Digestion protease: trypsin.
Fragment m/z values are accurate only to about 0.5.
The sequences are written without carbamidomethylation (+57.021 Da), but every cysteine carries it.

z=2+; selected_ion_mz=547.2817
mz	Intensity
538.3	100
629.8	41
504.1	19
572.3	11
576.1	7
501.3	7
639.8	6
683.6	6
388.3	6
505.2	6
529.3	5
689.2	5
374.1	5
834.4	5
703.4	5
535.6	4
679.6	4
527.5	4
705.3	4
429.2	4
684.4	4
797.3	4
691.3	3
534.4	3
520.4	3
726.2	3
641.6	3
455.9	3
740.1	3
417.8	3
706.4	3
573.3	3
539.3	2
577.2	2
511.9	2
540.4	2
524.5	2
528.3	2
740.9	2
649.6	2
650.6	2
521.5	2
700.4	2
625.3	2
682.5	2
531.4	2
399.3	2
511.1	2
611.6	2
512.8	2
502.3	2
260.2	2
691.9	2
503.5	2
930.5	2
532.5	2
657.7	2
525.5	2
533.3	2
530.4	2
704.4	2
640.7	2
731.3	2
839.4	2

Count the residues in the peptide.
Residue count: 9.

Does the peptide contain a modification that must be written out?
Nope.

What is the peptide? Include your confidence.
* QMMMAIQIK - secure, 99%

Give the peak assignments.
374.1 [b3-17] | 388.3 [y3] | 501.3 [y4] | 502.3 [y4 isotope] | 504.1 [b4-18] | 538.3 [prec-18(2+)] | 572.3 [y5] | 573.3 [y5 isotope] | 576.1 [b5-17] | 577.2 [b5-17 isotope] | 689.2 [b6-17] | 703.4 [y6] | 704.4 [y6 isotope]

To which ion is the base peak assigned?
m/z 538.3 represents prec-18(2+), namely the whole peptide after loss of water.

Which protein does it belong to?
Sushi, von Willebrand factor type A, EGF and pentraxin domain-containing protein 1 (A0A8W8JQB4), residues 2707 to 2715 (not unique: other genes encoding it, 2).

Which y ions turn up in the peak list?
y3, y4, y5 and y6.

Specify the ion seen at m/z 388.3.
The peak at m/z 388.3 is assigned to y3, which represents the last 3 residues (QIK), charge 1+.